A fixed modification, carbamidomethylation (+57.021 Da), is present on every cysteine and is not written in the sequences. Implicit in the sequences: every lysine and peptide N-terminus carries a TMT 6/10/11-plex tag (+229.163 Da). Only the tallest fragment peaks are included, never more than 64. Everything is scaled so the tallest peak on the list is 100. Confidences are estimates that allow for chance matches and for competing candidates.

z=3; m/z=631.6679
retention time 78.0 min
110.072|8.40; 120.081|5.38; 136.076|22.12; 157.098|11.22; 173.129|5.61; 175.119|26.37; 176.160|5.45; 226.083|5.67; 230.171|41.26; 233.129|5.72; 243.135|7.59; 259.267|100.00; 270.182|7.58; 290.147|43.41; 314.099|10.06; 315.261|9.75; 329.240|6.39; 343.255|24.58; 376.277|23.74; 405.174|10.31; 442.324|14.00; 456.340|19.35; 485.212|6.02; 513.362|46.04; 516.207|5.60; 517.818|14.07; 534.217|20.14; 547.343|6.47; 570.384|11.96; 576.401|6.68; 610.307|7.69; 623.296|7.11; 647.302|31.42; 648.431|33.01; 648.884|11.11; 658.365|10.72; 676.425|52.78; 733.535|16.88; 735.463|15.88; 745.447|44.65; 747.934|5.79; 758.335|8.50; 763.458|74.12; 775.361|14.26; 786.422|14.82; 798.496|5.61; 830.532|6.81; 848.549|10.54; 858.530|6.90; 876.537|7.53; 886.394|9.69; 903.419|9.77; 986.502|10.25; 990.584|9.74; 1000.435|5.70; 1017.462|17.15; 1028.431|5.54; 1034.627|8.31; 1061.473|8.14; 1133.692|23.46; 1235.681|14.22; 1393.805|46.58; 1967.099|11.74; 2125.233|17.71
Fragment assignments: 136.076 [Imm-Y] | 175.119 [y1] | 230.171 [intact tag] | 243.135 [int IE] | 290.147 [y2] | 315.261 [a1] | 343.255 [b1] | 405.174 [y3] | 456.340 [b2] | 513.362 [b3] | 516.207 [y4-H2O] | 534.217 [y4] | 647.302 [y5] | 648.431 [a4] | 676.425 [b4] | 735.463 [a5] | 745.447 [b5-H2O] | 758.335 [y6-NH3] | 763.458 [b5] | 775.361 [y6] | 848.549 [a6] | 858.530 [b6-H2O] | 876.537 [b6] | 886.394 [y7-NH3] | 903.419 [y7] | 990.584 [b7] | 1000.435 [y8-NH3] | 1017.462 [y8]
Rank 1: LLGYSINQQIEN(+0.98)DR, 99%
Modified residues: deamidation on N12
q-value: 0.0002
Protein: Global transcriptional regulator CodY (codY, P39779)
Residues: 48-61
Protein's organism: Bacillus subtilis
Observed mass: 1891.982 Da
Order taken from the database: none

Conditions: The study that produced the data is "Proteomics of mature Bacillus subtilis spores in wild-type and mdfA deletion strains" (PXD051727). Sample species: Bacillus subtilis PY79. Recorded for this sample: strain: PY79; material: mature spores; extract: high pH reversed-phase peptide fraction; fraction: 3. Protease: trypsin. Analysis was carried out on Orbitrap Fusion.